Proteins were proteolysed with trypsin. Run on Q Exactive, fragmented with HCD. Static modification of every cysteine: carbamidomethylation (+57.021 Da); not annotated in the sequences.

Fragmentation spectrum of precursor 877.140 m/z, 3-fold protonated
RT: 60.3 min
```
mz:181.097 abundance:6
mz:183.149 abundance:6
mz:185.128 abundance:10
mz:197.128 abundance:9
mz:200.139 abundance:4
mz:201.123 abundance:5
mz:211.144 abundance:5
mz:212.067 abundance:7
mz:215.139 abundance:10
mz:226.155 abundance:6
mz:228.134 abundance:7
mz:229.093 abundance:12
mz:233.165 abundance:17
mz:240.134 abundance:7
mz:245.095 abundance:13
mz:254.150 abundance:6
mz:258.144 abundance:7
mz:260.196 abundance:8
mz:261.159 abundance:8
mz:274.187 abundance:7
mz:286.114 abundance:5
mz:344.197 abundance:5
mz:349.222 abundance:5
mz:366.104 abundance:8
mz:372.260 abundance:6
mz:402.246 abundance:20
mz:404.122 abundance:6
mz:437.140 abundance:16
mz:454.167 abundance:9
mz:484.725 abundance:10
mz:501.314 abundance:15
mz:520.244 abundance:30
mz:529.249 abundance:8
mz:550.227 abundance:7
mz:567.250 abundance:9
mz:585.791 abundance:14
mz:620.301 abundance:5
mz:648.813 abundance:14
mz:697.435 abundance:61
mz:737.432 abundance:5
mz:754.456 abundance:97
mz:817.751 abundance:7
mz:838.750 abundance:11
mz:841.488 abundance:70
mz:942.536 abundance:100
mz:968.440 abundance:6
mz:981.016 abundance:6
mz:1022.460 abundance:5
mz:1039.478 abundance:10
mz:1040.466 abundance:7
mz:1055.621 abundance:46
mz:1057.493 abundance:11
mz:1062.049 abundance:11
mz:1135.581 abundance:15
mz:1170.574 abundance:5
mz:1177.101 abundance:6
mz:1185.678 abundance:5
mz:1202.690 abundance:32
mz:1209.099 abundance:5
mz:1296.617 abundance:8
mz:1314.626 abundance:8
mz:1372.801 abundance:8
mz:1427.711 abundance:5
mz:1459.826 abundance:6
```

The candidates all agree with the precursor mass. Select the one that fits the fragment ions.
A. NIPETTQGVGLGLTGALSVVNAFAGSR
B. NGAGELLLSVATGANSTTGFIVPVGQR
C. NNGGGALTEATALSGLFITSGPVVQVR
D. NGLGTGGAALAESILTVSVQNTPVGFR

Candidate C: NNGGGALTEATALSGLFITSGPVVQVR.

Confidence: high
Identified fragments: internal AL at 185.128; internal PV at 197.128; internal VQ-CO at 200.139; internal LS at 201.123; b2-NH3 at 212.067; internal LT at 215.139; internal VQ at 228.134; b2 at 229.093; internal LF-CO at 233.165; internal LSG-H2O at 240.134; internal GPV at 254.150; internal LSG at 258.144; internal LF at 261.159; y2 at 274.187; b3 at 286.114; y6++ at 349.222; y3 at 402.246; b6-NH3 at 454.167; y4 at 501.314; b7-NH3 at 567.250; y6 at 697.435; y7-NH3 at 737.432; y7 at 754.456; y8 at 841.488; y9 at 942.536; b11-H2O at 968.440; b12-H2O at 1039.478; b12-NH3 at 1040.466; y10 at 1055.621; b12 at 1057.493; b13 at 1170.574; y11 at 1202.690; b15-H2O at 1296.617; b15 at 1314.626; y13 at 1372.801; b16 at 1427.711; y14 at 1459.826